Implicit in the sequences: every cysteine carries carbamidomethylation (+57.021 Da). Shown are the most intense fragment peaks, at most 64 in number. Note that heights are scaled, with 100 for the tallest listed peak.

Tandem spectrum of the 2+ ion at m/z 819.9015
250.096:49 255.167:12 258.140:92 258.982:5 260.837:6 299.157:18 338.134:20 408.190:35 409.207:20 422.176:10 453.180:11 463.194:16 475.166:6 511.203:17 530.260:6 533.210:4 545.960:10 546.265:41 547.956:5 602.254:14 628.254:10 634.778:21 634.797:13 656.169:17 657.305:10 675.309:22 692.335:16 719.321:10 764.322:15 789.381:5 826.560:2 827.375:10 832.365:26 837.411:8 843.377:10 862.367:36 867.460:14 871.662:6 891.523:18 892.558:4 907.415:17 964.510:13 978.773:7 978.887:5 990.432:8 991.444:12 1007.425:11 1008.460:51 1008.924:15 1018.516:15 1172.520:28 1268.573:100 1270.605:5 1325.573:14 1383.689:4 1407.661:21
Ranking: {"SVALPYFWEHFDK": 0.99}
Mods: none | Formula: C81H107N17O20 | Calculated mass: 1637.7878 Da | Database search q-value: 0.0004 | Protein match: Elongation factor 1-gamma (Eef1g, Q9D8N0) | Protein positions: 304-316 | Organism: Mus musculus | Precursor neutral mass: 1637.788 Da | Peptide ends: one end was not made by the enzyme | Order not shown by the fragments: S1-A3, P5-Y6, F7-W8, F11-K13
Fragment annotation: 409.21 [y3]; 546.27 [y4]; 675.31 [y5]; 1008.46 [y7]; 1268.57 [y9]; 634.80 [y9++]; 258.14 [b3]; 657.31 [y5-H2O]; 843.38 [y6-H2O]; 990.43 [y7-H2O]; 991.44 [y7-NH3]; 408.19 [internal PYF]; 463.19 [internal FWE]

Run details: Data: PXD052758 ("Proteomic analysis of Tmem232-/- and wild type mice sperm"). Species sampled: Mus musculus. Conditions of this sample: material: sperm from caudal epididymis; time: 8 weeks old; multiplexed genotypes: Tmem232 knockout and wild type. Proteins were subjected to digestion with trypsin. Mass spectrometer: timsTOF Pro. Processing: isotope clusters collapsed and converted to charge 1; other peaks left as measured.